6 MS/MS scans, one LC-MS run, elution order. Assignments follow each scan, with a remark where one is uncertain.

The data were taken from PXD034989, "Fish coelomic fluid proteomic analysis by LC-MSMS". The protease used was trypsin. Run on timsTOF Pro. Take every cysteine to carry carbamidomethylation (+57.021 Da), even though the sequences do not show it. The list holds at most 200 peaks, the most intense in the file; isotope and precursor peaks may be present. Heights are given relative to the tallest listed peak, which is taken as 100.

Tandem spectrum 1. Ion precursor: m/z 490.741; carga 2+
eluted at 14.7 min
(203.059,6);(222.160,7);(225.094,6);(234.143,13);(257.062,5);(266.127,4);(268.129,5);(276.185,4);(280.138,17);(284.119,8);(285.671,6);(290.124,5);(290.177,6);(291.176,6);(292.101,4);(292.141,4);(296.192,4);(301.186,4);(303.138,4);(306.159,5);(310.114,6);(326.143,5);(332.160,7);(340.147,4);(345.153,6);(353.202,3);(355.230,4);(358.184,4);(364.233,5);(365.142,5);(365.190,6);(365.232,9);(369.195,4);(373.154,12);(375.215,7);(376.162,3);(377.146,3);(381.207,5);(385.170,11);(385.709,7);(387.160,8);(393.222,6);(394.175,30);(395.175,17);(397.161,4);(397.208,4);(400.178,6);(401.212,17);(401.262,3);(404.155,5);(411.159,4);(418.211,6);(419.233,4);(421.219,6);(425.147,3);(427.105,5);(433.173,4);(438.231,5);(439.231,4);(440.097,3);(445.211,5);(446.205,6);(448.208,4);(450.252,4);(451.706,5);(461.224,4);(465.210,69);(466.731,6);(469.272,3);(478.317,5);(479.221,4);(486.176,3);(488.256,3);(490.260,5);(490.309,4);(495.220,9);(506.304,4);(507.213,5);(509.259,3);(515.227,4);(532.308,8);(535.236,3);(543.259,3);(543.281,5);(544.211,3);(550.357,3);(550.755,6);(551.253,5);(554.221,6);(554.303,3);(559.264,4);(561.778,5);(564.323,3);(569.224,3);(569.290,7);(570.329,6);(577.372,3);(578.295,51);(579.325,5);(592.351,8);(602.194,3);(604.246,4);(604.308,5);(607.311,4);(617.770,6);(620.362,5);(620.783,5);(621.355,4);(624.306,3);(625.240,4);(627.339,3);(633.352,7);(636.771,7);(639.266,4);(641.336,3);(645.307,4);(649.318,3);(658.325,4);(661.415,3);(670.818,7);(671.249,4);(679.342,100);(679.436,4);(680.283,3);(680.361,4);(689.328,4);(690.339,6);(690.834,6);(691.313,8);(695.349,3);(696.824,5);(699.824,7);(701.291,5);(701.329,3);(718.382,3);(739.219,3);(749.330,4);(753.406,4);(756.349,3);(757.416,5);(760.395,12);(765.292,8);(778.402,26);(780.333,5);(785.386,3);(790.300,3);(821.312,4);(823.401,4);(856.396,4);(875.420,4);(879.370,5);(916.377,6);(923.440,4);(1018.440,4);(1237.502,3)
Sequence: DSVTLACSK
Probability: 95%
PTMs: only the fixed ones | Explained intensity: 34%
What each peak is: y2 (234.143) | y3 (394.175) | y4 (465.210) | y5 (578.295) | y6 (679.342) | y7 (778.402) | y3-H2O (376.162) | y3-NH3 (377.146) | y7-H2O (760.395) | b3-H2O (284.119) | b4-H2O (385.170) | b6-H2O (569.290) | internal-TLAC (446.205) | y3 13C (395.175)

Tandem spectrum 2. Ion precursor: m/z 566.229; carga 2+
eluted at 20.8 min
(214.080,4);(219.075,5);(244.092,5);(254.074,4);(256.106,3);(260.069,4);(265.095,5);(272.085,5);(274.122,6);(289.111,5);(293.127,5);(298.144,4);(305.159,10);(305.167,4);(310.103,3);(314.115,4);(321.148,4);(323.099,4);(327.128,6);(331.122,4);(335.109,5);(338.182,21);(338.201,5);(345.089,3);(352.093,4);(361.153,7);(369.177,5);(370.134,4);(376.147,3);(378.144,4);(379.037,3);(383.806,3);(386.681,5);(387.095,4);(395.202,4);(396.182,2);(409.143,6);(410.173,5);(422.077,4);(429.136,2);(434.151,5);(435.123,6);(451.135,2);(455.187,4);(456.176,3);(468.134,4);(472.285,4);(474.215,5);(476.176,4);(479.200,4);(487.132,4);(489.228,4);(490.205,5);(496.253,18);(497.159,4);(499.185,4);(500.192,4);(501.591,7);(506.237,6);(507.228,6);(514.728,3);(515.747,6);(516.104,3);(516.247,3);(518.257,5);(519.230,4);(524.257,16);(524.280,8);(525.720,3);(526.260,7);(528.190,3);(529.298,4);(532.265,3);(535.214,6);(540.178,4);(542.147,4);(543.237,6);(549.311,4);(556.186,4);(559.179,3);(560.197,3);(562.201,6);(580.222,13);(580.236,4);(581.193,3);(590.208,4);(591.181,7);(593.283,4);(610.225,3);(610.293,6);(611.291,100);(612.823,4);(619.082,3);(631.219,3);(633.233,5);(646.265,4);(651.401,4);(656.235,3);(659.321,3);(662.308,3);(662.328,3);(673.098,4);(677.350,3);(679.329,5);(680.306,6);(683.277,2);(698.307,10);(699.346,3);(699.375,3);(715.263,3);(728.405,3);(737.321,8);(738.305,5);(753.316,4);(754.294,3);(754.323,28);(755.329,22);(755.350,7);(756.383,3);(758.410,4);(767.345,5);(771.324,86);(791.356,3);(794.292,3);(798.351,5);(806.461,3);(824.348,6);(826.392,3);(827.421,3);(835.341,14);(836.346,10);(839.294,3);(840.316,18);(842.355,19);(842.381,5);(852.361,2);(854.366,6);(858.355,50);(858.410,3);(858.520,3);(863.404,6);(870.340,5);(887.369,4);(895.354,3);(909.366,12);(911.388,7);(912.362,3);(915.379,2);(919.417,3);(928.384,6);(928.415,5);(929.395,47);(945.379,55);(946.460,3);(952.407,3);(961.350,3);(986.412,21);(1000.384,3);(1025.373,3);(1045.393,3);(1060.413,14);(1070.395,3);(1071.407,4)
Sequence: ADSSCSWYR
Probability: 99%
PTMs: only the fixed ones | Explained intensity: 31%
What each peak is: y2 (338.182) | y3 (524.257) | y4 (611.291) | y5 (771.324) | y6 (858.355) | y7 (945.379) | y8 (1060.413) | y3-NH3 (507.228) | y4-H2O (593.283) | y5-H2O (753.316) | y5-NH3 (754.294) | internal-CSW (434.151)

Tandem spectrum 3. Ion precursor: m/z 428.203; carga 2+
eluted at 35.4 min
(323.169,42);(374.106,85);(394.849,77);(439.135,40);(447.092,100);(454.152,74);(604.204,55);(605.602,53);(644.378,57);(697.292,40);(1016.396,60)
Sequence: no peptide assigned

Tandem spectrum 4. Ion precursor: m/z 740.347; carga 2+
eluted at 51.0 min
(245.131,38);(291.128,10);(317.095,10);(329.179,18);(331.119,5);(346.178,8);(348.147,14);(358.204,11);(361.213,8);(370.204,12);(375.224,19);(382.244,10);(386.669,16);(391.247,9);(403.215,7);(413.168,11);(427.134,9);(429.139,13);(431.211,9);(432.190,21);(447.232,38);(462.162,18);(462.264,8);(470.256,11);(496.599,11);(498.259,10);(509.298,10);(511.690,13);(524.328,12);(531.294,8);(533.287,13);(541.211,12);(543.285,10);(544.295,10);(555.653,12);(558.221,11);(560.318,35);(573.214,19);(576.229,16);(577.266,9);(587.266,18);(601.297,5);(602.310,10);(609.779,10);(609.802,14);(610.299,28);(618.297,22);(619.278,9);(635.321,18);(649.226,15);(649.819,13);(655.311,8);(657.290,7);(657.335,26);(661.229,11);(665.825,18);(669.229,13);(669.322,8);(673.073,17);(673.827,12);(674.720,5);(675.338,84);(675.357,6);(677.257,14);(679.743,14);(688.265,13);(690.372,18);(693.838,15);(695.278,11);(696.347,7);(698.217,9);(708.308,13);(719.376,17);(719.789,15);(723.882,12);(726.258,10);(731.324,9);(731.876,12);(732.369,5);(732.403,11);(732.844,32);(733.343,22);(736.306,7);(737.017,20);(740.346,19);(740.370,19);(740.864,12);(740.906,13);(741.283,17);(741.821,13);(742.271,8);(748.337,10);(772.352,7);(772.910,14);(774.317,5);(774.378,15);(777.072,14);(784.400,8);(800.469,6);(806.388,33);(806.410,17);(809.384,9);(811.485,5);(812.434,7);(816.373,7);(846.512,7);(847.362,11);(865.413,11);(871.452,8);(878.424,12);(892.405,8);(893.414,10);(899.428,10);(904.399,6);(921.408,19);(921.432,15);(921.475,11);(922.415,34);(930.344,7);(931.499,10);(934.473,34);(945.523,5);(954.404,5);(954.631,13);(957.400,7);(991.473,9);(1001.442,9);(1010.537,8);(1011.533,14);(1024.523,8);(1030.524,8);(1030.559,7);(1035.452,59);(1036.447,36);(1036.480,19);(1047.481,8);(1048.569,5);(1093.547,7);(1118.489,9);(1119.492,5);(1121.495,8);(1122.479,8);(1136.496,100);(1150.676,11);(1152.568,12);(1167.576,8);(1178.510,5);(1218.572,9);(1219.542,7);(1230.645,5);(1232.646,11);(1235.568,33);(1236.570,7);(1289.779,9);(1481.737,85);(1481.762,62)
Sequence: MLVTNDMDLSNAR
Probability: 99%
PTMs: none | Explained intensity: 27%
What each peak is: y4 (447.232) | y5 (560.318) | y6 (675.338) | y7 (806.388) | y8 (921.408) | y9 (1035.452) | y10 (1136.496) | y11 (1235.568) | y11 2+ (618.297) | b2 (245.131) | y5-NH3 (543.285) | y6-H2O (657.335) | y8-NH3 (904.399) | y10-H2O (1118.489) | y11-NH3 2+ (609.779) | y12-H2O 2+ (665.825) | b6-NH3 (657.290) | precursor 2+ (740.346) | internal-TNDM (462.162) | y9 13C (1036.447) | y10-H2O 13C (1119.492) | y11 13C (1236.570)

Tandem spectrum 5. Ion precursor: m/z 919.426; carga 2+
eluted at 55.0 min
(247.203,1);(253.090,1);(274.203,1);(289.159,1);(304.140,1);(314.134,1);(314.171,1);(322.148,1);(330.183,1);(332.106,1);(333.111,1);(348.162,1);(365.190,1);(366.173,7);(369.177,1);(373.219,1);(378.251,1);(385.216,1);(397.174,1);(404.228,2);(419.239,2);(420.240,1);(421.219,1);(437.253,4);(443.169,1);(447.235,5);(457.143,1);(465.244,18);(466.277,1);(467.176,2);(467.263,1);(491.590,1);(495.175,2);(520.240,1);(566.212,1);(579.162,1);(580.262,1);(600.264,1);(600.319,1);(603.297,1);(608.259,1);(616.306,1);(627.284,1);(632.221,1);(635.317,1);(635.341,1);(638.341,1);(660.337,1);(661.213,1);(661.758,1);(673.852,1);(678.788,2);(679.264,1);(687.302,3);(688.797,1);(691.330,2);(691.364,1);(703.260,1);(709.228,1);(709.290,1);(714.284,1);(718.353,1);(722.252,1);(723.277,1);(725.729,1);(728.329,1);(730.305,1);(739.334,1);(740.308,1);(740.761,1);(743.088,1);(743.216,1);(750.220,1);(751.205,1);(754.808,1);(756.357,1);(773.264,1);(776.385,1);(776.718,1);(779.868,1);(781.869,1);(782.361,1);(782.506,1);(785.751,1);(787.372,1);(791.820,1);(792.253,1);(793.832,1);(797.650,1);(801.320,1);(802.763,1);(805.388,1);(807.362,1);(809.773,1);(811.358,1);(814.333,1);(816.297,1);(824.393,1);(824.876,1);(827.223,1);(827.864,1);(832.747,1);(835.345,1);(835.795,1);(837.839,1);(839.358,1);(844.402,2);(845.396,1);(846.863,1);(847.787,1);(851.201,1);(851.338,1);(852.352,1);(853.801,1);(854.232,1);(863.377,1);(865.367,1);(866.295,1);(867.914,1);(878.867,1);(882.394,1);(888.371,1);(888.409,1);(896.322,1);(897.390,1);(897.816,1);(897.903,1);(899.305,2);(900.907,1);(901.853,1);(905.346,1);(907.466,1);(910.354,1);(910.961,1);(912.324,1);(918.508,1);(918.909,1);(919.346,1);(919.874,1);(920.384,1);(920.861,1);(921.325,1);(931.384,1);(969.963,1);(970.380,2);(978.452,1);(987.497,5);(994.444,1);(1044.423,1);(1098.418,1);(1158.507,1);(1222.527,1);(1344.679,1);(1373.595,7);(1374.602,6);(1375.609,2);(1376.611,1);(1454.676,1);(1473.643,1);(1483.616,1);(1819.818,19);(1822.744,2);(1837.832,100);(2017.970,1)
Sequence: TDDYLDQPCINTINR
Probability: 60%
What each peak is: y2 (289.159) | y8 (987.497) | b3 (332.106) | b4 (495.175) | b5 (608.259) | b6 (723.277) | b7 (851.338) | y3-NH3 (385.216) | y5-NH3 (600.319) | b8-NH3 (931.384) | a4 (467.176) | a5 (580.262) | precursor (1837.832)

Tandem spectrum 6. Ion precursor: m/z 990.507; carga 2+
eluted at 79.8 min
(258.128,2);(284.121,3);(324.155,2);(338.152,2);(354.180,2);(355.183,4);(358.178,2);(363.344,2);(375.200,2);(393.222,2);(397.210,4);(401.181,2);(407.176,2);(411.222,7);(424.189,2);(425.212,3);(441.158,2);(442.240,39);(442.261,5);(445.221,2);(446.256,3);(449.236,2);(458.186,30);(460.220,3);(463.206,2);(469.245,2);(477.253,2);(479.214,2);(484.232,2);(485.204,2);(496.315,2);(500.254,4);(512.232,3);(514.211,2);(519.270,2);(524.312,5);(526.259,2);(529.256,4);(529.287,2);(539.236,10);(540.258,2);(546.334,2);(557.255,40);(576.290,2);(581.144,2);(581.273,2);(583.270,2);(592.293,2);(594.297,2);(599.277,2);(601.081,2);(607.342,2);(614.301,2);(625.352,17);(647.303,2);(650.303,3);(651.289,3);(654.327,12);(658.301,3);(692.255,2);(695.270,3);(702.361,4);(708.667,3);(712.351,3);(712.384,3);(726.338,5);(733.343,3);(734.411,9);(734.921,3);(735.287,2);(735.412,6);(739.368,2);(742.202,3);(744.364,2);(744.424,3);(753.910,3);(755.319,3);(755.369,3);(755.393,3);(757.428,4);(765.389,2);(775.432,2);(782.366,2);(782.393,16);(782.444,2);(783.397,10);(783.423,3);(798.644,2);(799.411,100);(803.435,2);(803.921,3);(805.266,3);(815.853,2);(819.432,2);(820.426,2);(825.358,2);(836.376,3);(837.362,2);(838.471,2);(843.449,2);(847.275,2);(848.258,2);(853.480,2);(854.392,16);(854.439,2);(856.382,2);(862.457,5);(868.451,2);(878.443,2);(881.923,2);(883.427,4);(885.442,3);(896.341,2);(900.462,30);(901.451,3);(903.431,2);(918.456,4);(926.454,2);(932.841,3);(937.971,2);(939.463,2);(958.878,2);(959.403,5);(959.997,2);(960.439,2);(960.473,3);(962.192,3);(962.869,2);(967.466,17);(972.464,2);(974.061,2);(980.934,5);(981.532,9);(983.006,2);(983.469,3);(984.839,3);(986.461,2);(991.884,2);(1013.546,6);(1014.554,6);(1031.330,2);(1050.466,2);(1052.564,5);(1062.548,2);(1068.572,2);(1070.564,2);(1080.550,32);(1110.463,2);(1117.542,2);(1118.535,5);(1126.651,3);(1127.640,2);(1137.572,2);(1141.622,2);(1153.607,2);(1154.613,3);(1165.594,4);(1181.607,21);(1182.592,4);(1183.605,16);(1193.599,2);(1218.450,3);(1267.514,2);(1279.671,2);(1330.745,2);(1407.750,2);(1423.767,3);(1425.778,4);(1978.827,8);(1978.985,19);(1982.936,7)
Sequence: no peptide assigned